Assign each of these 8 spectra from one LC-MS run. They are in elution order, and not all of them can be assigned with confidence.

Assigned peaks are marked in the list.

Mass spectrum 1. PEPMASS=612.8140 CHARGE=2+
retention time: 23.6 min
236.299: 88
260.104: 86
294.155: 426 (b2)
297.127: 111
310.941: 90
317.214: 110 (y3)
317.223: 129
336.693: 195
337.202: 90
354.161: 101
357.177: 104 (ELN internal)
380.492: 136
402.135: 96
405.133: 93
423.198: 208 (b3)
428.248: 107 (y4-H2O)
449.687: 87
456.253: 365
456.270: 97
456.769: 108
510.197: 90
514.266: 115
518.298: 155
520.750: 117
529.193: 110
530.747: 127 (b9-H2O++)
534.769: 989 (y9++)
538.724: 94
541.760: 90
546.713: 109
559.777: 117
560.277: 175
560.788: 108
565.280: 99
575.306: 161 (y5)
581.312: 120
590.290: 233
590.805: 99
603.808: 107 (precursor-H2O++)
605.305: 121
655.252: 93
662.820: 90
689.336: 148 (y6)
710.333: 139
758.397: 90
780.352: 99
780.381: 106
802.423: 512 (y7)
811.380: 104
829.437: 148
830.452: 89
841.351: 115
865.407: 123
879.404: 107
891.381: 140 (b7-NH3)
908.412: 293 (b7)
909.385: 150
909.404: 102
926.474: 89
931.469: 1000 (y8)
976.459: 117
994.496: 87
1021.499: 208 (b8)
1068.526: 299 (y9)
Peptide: [+57.0215]-VHELNEEIGK
Reliability: 85%
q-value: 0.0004

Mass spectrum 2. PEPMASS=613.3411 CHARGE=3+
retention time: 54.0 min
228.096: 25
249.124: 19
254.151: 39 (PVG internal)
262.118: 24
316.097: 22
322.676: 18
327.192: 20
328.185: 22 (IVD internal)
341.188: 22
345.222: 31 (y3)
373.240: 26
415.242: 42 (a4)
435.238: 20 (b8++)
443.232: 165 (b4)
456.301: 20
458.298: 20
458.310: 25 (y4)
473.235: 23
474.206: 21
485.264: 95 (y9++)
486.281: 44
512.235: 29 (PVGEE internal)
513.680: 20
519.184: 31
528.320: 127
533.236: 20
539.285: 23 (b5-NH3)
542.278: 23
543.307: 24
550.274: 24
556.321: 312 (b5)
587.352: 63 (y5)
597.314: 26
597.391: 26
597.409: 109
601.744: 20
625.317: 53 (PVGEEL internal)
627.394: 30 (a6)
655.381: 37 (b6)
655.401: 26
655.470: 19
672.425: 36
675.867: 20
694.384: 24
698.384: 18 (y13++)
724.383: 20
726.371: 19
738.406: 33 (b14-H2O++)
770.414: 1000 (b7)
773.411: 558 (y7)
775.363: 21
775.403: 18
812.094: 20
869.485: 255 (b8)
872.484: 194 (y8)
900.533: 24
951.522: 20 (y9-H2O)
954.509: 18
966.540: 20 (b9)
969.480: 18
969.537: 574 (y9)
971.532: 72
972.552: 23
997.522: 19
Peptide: [+57.0215]-RTGAIVDVPVGEELLGR
Reliability: 65%

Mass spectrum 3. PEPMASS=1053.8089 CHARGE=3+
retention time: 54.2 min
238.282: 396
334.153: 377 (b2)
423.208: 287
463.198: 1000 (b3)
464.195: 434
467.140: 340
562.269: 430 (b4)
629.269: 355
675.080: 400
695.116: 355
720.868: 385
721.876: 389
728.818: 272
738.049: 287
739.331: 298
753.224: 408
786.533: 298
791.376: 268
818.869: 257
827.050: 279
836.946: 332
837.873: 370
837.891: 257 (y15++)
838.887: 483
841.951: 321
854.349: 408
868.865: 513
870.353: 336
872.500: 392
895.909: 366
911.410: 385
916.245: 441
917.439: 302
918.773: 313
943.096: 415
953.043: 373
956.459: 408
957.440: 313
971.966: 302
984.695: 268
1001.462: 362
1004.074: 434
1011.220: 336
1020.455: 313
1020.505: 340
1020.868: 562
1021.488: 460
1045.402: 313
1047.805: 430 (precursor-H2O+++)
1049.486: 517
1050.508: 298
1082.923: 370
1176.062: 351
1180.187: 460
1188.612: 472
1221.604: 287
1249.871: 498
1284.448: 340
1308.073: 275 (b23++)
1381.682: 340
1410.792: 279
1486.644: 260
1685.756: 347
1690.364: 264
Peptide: FWEVISDEH[+57.0215]GIDPTGSYHGDSDLQLER
Reliability: 25%
Alternative assignments: FWEVISDE[+57.0215]HGIDPTGSYHGDSDLQLER (5%)
The peaks do not settle the modification site.

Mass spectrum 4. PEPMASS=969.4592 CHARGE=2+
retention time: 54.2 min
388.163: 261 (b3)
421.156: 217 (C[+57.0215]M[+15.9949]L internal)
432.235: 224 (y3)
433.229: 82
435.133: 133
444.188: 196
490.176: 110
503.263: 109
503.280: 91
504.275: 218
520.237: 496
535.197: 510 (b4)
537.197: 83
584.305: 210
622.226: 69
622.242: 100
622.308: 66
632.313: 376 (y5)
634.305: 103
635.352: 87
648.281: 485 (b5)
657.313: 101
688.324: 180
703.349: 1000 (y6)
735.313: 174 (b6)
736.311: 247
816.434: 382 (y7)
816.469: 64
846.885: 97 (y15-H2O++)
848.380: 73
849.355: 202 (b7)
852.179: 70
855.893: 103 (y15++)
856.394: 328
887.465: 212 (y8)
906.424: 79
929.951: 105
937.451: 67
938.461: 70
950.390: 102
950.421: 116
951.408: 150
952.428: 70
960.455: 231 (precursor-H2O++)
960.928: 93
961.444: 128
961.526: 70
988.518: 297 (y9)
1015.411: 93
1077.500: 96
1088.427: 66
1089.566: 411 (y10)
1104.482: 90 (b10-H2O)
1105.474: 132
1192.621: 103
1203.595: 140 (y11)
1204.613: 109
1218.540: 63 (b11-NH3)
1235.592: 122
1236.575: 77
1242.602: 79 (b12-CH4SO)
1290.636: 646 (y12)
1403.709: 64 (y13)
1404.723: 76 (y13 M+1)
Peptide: [+57.0215]-AVC[+57.0215]M[+15.9949]LSNTTAIAEAWAR
Reliability: 75%

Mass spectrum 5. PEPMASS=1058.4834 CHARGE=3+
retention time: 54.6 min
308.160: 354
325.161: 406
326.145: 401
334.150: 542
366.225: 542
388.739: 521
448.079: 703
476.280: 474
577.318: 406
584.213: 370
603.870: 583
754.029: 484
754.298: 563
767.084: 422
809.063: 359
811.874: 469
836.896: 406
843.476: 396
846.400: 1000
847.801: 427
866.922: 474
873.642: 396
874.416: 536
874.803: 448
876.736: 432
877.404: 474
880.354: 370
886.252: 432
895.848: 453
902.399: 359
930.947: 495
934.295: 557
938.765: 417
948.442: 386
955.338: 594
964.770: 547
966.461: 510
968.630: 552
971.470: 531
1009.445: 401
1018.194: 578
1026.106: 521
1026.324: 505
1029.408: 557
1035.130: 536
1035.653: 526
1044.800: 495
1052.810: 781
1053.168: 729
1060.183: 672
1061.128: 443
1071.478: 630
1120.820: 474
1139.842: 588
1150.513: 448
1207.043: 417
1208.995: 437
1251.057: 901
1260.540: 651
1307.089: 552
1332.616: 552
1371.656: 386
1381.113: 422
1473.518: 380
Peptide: no confident match

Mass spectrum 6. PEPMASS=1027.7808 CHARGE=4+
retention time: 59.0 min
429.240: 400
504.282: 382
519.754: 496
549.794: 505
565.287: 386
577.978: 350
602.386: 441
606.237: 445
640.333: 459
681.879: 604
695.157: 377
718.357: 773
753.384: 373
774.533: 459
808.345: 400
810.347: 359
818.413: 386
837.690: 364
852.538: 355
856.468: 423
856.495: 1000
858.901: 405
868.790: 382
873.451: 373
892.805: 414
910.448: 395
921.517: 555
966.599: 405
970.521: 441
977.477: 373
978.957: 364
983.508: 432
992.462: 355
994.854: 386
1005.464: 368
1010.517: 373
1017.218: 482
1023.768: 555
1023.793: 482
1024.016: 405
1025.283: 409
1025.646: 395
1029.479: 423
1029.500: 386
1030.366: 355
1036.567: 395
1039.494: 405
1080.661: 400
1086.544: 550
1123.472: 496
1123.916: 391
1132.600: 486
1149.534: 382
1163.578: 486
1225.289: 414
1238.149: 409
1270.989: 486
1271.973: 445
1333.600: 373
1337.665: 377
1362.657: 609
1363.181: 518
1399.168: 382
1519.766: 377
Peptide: unassigned

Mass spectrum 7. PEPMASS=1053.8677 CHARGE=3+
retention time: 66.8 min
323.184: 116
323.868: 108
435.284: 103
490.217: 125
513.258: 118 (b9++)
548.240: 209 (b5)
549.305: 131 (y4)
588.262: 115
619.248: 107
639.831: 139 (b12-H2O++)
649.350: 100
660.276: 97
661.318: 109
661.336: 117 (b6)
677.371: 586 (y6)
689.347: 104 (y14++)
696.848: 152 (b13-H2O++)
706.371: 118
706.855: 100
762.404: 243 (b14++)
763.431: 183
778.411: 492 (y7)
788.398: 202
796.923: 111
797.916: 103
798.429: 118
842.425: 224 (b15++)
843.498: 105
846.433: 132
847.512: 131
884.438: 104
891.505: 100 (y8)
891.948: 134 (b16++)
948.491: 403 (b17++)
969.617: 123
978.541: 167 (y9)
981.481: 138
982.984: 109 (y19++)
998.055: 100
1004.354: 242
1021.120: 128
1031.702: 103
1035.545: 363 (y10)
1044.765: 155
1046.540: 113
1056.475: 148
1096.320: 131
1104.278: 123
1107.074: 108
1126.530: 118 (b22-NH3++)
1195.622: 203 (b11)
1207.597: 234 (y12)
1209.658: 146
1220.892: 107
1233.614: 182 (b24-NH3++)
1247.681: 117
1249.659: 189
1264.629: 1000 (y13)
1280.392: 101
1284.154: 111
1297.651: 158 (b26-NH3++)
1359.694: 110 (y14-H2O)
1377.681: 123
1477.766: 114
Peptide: [+57.0215]-AAAYNLVQHGITNLC[+57.0215]VIGGDGSLTGANIFR
Reliability: 45%

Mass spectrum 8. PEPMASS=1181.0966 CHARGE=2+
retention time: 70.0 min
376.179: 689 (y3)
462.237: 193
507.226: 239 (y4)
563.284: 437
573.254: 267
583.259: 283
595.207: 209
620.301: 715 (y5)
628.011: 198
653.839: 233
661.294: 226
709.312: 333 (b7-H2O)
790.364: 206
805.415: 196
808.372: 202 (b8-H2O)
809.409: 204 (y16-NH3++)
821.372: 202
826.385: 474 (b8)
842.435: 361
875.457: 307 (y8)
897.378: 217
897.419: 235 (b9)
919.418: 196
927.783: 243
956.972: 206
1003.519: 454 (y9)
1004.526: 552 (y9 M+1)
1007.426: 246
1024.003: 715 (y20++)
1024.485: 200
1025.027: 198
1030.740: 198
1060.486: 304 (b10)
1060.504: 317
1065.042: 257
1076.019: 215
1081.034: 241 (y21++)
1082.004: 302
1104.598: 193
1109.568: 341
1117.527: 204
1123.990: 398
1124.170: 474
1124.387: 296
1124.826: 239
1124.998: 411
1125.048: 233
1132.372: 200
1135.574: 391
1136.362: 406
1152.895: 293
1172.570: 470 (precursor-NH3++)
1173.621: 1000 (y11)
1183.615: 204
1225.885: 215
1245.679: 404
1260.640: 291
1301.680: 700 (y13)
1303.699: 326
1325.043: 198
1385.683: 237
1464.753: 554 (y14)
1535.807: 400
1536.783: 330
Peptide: SINPDEAVAYGAAVQAAILMGD[+57.0215]K
Reliability: 60%
Alternative assignments: SINPDEAVAYGAAVQAAILM[+57.0215]GDK (10%)
The peaks do not settle the modification site.

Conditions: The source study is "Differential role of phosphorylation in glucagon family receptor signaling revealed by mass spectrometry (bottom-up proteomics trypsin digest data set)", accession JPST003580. The sample comes from Homo sapiens. Sample conditions: strain: FreeStyle 293-F; material: cells; treatment: vehicle (DMSO); time: 10 min. The enzyme used for digestion was trypsin.